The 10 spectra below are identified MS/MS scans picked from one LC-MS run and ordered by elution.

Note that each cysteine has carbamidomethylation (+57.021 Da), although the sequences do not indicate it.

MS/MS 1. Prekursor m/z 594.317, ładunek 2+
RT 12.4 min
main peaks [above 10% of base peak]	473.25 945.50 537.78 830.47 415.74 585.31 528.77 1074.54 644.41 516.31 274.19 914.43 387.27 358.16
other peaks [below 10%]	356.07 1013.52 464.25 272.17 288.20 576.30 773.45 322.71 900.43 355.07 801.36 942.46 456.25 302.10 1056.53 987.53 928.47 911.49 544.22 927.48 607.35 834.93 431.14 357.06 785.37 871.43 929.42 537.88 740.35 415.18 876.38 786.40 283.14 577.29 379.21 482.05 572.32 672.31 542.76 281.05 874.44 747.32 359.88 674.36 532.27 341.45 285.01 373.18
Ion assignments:
  288.20 y2
  387.27 y3
  516.31 y4
  644.41 y5
  322.71 y5²⁺
  773.45 y6
  830.47 y7
  415.74 y7²⁺
  945.50 y8
  473.25 y8²⁺
  1074.54 y9
  537.78 y9²⁺
  358.16 b3
  415.18 b4
  544.22 b5
  801.36 b7
  900.43 b8
  1013.52 b9
  927.48 y8-H2O
  928.47 y8-NH3
  464.25 y8-H2O²⁺
  1056.53 y9-H2O
  528.77 y9-H2O²⁺
  585.31 p-H2O²⁺
  302.10 int EDG
  431.14 int EDGE
Matches: {"IEDGEKEVLR": "high, 99%"}
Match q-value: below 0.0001

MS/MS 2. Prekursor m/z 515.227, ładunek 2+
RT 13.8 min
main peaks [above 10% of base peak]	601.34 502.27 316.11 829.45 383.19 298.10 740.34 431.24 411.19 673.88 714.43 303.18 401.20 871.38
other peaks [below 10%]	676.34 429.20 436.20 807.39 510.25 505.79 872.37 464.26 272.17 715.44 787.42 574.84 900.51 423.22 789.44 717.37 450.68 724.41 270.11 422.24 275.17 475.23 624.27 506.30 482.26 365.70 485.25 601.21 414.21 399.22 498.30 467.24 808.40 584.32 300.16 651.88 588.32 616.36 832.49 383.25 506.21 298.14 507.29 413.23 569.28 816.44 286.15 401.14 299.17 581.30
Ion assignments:
  275.17 y3
  422.24 y4
  569.28 y5
  740.34 y7
  871.38 y8
  436.20 y8²⁺
  676.34 y7-CH4SO
  807.39 y8-CH4SO
Matches: {"SAMGNM[Oxidation]FGAK": "fairly high, 90%"}
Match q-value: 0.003
Protein: FHA domain/TonB domain protein (MXAN_4867, Q1D2U8)
Position in protein: 464-473
Organism: Myxococcus xanthus
Probable second peptide in the scan: EADIVAQAGR (2+), giving y3 303.18, b3 316.11, y4 431.24, y5 502.27, y6 601.34, y7 714.43, y8 829.45

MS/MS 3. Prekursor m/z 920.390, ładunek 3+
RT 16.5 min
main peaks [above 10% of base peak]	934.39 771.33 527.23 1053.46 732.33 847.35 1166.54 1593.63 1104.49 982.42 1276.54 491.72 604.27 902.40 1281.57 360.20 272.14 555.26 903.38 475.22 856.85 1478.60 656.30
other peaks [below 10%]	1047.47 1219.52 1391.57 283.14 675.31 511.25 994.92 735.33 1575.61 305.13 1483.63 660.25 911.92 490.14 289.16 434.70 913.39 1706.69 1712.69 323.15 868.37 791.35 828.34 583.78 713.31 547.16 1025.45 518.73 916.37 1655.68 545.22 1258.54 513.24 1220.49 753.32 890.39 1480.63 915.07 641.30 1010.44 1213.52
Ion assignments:
  289.16 y2
  360.20 y3
  475.22 y4
  604.27 y5
  675.31 y6
  732.33 y7
  847.35 y8
  934.39 y9
  1047.47 y10
  1104.49 y11
  1219.52 y12
  1276.54 y13
  1391.57 y14
  1478.60 y15
  1593.63 y16
  1706.69 y17
  994.92 y20²⁺
  272.14 b2
  555.26 b5
  656.30 b6
  771.33 b7
  868.37 b8
  434.70 b8²⁺
  982.42 b9
  491.72 b9²⁺
  1053.46 b10
  527.23 b10²⁺
  1166.54 b11
  583.78 b11²⁺
  1281.57 b12
  641.30 b12²⁺
  1483.63 b14
  1655.68 b16
  828.34 b16²⁺
  1712.69 b17
  856.85 b17²⁺
  913.39 b18²⁺
  1258.54 y13-H2O
  1575.61 y16-H2O
  753.32 b7-H2O
  518.73 b10-NH3²⁺
  283.14 int PNA
  511.25 int PNAID
Matches: {"RDPGETDPNAIDSDGDGLSDGAEDANR": "high, 99%"}
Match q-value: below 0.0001
Protein: Lipoprotein (MXAN_0962, Q1DDQ0)
Position in protein: 170-196
Organism: Myxococcus xanthus

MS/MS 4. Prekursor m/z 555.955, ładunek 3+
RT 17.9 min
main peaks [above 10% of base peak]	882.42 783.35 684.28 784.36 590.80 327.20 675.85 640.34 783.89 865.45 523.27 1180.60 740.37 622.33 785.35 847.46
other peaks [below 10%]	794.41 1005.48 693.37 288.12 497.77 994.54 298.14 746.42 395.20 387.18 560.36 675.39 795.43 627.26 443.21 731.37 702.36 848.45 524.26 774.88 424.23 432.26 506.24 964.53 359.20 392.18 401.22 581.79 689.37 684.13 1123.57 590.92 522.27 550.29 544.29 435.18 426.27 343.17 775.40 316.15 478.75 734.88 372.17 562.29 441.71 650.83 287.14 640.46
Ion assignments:
  432.26 y4
  560.36 y5
  675.39 y6
  746.42 y7
  847.46 y8
  424.23 y8²⁺
  994.54 y9
  497.77 y9²⁺
  1123.57 y10
  562.29 y10²⁺
  1180.60 y11
  590.80 y11²⁺
  640.34 y12²⁺
  675.85 y13²⁺
  740.37 y14²⁺
  783.89 y15²⁺
  316.15 b3
  387.18 b4
  581.79 y11-H2O²⁺
  731.37 y14-H2O²⁺
  774.88 y15-H2O²⁺
  298.14 b3-H2O
  359.20 a4
  550.29 p-NH3³⁺
  288.12 int SEA
Matches: {"VSEAVGEFTADKTVGR": "high, 99%"}
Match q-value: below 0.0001
Protein: ABC transporter, ATP-binding protein (MXAN_3986, Q1D5A7)
Position in protein: 285-300
Organism: Myxococcus xanthus
Probable second peptide in the scan: NIVVGCYER (2+), giving b3 327.20, b4 426.27, y4 627.26, y5 684.28, y6 783.35, y7 882.42

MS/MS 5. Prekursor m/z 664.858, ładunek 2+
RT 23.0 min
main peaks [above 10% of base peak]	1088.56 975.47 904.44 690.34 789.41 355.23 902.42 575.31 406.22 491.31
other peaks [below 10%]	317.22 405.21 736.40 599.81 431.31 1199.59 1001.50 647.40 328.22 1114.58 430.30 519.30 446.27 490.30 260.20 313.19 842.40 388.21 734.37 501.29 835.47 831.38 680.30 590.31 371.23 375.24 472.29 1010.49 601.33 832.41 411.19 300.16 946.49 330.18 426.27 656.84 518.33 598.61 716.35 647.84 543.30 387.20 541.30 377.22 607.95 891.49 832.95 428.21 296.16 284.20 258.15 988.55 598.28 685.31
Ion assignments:
  375.24 y3
  472.29 y4
  601.33 y5
  716.35 y6
  831.38 y7
  902.42 y8
  1001.50 y9
  1114.58 y10
  328.22 b3
Matches: {"TILVADDEPSIR": "fairly high, 90%"}
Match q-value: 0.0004
Protein: PilR2 (pilR2, Q306N7)
Position in protein: 6-17
Organism: Myxococcus xanthus

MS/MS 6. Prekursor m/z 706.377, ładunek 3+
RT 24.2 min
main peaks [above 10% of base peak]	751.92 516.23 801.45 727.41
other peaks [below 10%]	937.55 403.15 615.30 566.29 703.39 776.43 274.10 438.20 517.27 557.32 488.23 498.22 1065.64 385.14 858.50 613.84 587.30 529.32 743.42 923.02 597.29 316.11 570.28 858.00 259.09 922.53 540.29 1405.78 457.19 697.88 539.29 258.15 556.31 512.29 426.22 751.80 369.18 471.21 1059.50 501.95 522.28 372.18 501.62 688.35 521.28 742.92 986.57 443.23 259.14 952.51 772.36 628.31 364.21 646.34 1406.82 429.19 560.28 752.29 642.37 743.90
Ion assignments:
  727.41 y7
  364.21 y7²⁺
  937.55 y9
  1065.64 y10
  1405.78 y13
  703.39 y13²⁺
  751.92 y14²⁺
  801.45 y15²⁺
  858.00 y16²⁺
  922.53 y17²⁺
  274.10 b3
  403.15 b4
  516.23 b5
  615.30 b6
  742.92 y14-H2O²⁺
  385.14 b4-H2O
  498.22 b5-H2O
  597.29 b6-H2O
  488.23 a5
  587.30 a6
  259.09 int EE
  316.11 int GEE
  372.18 int EEL
  438.20 int PPQD
  566.29 int PPQDK
  858.50 y16²⁺ 13C
  923.02 y17²⁺ 13C
Matches: {"SGEELVPPQDKPIPLPSTGR": "fairly high, 90%"}
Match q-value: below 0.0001
Protein: Radical SAM domain protein (MXAN_4145, Q1D4V3)
Position in protein: 44-63
Organism: Myxococcus xanthus

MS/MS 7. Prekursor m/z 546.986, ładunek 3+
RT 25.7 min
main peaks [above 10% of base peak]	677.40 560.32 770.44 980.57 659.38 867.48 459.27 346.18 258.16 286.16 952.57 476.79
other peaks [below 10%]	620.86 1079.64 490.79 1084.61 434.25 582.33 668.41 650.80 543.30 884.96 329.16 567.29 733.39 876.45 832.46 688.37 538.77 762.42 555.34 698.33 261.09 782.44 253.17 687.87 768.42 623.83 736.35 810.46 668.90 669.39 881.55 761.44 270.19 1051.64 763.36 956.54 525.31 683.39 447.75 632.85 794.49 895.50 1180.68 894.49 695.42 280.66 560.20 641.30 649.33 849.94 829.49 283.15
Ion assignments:
  346.18 y3
  459.27 y4
  560.32 y5
  280.66 y5²⁺
  659.38 y6
  829.49 y8
  1084.61 y11
  620.86 y12²⁺
  677.40 y13²⁺
  770.44 y14²⁺
  286.16 b2
  555.34 b4
  810.46 b7
  867.48 b8
  980.57 b9
  490.79 b9²⁺
  1079.64 b10
  1180.68 b11
  329.16 y3-NH3
  761.44 y14-H2O²⁺
  582.33 b11-NH3²⁺
  258.16 a2
  952.57 a9
  1051.64 a10
  525.31 int PGTGLV
Matches: {"VWIRPGTGLVTINGR": "high, 99%"}
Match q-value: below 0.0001
Protein: Small ribosomal subunit protein uS9 (rpsI, Q1DAU4)
Position in protein: 22-36
Organism: Myxococcus xanthus

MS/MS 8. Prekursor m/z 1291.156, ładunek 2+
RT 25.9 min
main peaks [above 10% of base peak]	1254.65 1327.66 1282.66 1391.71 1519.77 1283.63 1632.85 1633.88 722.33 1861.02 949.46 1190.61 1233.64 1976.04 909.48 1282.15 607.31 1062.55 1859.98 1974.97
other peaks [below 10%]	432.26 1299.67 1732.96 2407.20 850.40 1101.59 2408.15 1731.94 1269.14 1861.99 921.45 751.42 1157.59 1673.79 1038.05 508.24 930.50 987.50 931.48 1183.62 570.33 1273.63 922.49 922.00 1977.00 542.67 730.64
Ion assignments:
  432.26 y4
  751.42 y7
  909.48 y9
  1157.59 y11
  1254.65 y12
  1391.71 y13
  1519.77 y14
  1632.85 y15
  1731.94 y16
  1859.98 y17
  930.50 y17²⁺
  1101.59 y20²⁺
  1233.64 y22²⁺
  508.24 b4
  607.31 b5
  722.33 b6
  850.40 b7
  949.46 b8
  1062.55 b9
  1190.61 b10
  1327.66 b11
  2407.20 b22
  1299.67 a11
  1282.15 p-H2O²⁺
  1282.66 p-NH3²⁺
  1732.96 y16 13C
Matches: {"DTYKVDQVIQHPTFGTGYVSAVR": "high, 99%"}
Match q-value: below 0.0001
Protein: Uncharacterized protein (MXAN_3716, Q1D621)
Position in protein: 149-171
Organism: Myxococcus xanthus

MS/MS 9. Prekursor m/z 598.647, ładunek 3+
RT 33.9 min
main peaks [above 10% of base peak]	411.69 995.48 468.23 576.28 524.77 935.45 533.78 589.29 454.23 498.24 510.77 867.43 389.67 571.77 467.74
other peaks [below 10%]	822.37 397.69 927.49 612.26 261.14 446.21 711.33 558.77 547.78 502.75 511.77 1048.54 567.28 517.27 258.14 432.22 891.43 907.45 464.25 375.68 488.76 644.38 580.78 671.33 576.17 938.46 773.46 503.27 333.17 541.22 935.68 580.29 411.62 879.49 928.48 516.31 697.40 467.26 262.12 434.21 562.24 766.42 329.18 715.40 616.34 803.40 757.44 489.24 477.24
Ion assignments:
  517.27 y5
  616.34 y6
  715.40 y7
  927.49 y9
  464.25 y9²⁺
  671.33 b6
  697.40 y7-H2O
Matches: {"AEEVEIPVPDVVADVGR": "fairly high, 90%"}
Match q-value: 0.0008
Protein: Long-chain-fatty-acid CoA ligase (MXAN_1528, Q1DC43)
Position in protein: 1218-1234
Organism: Myxococcus xanthus

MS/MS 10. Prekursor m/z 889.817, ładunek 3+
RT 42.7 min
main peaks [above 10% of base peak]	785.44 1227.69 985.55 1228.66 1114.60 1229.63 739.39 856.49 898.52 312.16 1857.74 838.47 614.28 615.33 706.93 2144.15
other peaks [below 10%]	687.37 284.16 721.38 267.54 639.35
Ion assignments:
  785.44 y7
  898.52 y8
  985.55 y9
  1114.60 y10
  1227.69 y11
  615.33 b6
  284.16 b3-H2O
  739.39 b8-H2O
  838.47 b9-H2O
Matches: {"TTVLAEAAVEQDLVIESIPEDLALK": "fairly high, 90%"}
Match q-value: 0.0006
Protein: 3-hydroxyacyl-CoA dehydrogenase (MXAN_2179, Q1DAC1)
Position in protein: 77-101
Organism: Myxococcus xanthus

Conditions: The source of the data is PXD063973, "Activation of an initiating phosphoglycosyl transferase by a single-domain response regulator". Sample species: Myxococcus xanthus DK 1622. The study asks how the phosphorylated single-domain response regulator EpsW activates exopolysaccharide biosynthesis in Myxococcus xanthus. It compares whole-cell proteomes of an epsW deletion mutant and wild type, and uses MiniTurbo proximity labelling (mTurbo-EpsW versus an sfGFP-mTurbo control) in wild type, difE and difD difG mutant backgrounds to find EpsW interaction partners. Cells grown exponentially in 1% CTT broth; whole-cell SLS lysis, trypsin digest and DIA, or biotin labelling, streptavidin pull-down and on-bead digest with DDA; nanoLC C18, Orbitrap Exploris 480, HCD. The peptides result from digestion with trypsin. Spectra from Orbitrap Exploris 480, fragmentation method HCD.